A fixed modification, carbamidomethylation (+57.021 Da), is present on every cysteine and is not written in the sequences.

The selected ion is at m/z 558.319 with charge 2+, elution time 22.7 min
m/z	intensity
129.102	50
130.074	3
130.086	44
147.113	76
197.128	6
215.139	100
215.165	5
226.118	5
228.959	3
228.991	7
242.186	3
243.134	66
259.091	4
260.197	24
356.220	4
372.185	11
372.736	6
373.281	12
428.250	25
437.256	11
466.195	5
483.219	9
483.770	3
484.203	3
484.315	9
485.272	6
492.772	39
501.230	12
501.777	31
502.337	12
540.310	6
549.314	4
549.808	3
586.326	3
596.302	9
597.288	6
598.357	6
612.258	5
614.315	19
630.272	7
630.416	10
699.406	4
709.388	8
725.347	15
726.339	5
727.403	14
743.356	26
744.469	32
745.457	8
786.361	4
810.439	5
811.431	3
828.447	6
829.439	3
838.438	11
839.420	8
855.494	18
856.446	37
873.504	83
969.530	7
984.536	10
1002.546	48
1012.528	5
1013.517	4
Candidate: not identified

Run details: Sample details: organism: Metallosphaera javensis; material: whole cells; treatment: none (host monoculture). Enzyme used for proteolysis: trypsin. Acquired on Orbitrap Exploris 480 with HCD.